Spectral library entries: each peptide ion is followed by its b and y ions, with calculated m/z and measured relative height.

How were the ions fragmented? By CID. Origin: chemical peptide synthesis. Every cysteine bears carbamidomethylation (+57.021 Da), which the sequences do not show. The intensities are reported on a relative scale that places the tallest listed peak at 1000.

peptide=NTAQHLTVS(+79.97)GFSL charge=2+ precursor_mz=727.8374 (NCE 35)
216.098 30 = b2
219.134 150 = y2
287.135 50 = b3
333.172 10 = b6++
366.202 40 = y3
415.194 30 = b4
423.224 40 = y4
545.240 40 = b10++
552.253 140 = b5
590.222 420 = y5
618.774 340 = b11++
620.292 60 = y11++
662.290 1000 = b12++
665.337 240 = b6
670.816 130 = y12++
689.291 210 = y6
766.384 350 = b7
790.338 140 = y7
865.453 920 = b8
903.422 80 = y8
1032.451 30 = b9
1040.481 140 = y9
1089.472 40 = b10
1168.540 50 = y10
1236.541 770 = b11
1239.577 70 = y11
1323.573 20 = b12

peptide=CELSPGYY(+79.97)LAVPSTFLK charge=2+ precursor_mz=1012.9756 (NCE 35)
403.165 40 = b3
490.197 70 = b4
595.345 10 = y5
692.398 1000 = y6
719.855 10 = y12++
768.381 220 = y13++
791.466 90 = y7
807.334 20 = b7
811.897 50 = y14++
862.503 70 = y8
868.439 40 = y15++
932.960 20 = y16++
975.587 60 = y9
1163.448 20 = b9
1218.617 60 = y10
1234.485 40 = b10
1333.553 360 = b11
1381.680 10 = y11
1438.702 30 = y12
1517.638 20 = b13
1535.755 360 = y13
1622.787 40 = y14
1735.871 10 = y15

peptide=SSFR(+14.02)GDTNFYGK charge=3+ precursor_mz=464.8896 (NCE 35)
147.113 50 = y1
175.071 130 = b2
204.134 30 = y2
246.632 20 = b4++
257.637 20 = y4++
314.658 40 = y5++
332.656 50 = b6++
365.182 120 = y6++
367.198 190 = y3
383.180 60 = b7++
422.695 110 = y7++
440.201 80 = b8++
451.206 20 = y8++
492.257 20 = b4
514.266 300 = y4
536.265 80 = y9++
595.267 30 = b10++
609.799 1000 = y10++
623.778 20 = b11++
628.309 130 = y5
653.315 170 = y11++
664.305 50 = b6
729.357 60 = y6
765.353 30 = b7
879.396 20 = b8
901.405 10 = y8

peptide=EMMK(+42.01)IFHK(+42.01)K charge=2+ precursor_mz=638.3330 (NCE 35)
261.090 60 = b2
317.218 380 = y2
392.131 30 = b3
442.771 130 = y6++
454.277 440 = y3
508.292 650 = y7++
562.236 110 = b4
565.280 20 = b8++
573.812 250 = y8++
601.346 1000 = y4
675.320 90 = b5
714.430 780 = y5
822.389 80 = b6
884.535 350 = y6
959.448 210 = b7
1015.576 240 = y7
1129.553 180 = b8
1146.616 10 = y8

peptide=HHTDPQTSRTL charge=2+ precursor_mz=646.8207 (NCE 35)
275.125 420 = b2
376.173 30 = b3
389.251 20 = y3
476.283 20 = y4
491.200 500 = b4
530.750 20 = b9++
577.330 20 = y5
578.291 590 = y10++
581.273 40 = b10++
802.442 1000 = y7
917.469 100 = y8
1018.516 500 = y9
1155.575 30 = y10

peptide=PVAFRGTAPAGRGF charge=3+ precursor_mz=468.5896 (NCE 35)
197.128 40 = b2
302.664 140 = y6++
365.206 10 = b7++
400.724 30 = b8++
436.230 20 = y4
507.267 30 = y5
568.802 60 = y11++
604.320 1000 = y6
619.841 10 = b13++
653.854 220 = y13++
800.441 50 = b8

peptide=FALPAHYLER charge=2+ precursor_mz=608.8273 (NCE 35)
175.119 10 = y1
219.113 200 = b2
304.162 10 = y2
332.197 80 = b3
359.188 90 = y5++
394.706 20 = y6++
417.246 30 = y3
443.233 750 = y7++
500.287 500 = b5
535.293 50 = y9++
580.309 130 = y4
637.346 30 = b6
717.368 100 = y5
788.405 60 = y6
800.409 20 = b7
885.458 1000 = y7
913.493 10 = b8
998.542 40 = y8
1042.536 50 = b9

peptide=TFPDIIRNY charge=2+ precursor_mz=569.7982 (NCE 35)
182.081 60 = y1
249.123 100 = b2
283.158 10 = y4++
296.124 30 = y2
397.214 20 = y6++
422.240 10 = b7++
445.740 1000 = y7++
452.225 50 = y3
479.261 160 = b8++
565.309 10 = y4
678.393 20 = y5
687.371 20 = b6
793.420 20 = y6
843.472 50 = b7
890.473 350 = y7
957.515 100 = b8

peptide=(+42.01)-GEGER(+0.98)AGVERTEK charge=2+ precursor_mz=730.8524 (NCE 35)
229.082 20 = b2
276.155 10 = y2
286.103 90 = b3
377.203 50 = y3
415.146 240 = b4
445.241 40 = y8++
523.783 150 = y9++
533.304 230 = y4
572.231 50 = b5
588.304 30 = y10++
616.815 340 = y11++
643.268 100 = b6
657.800 10 = b12++
662.347 150 = y5
681.336 50 = y12++
700.290 1000 = b7
761.415 100 = y6
799.358 50 = b8
818.437 450 = y7
889.474 780 = y8
928.401 30 = b9
1046.559 60 = y9
1084.502 50 = b10
1175.601 10 = y10
1185.549 60 = b11
1314.592 160 = b12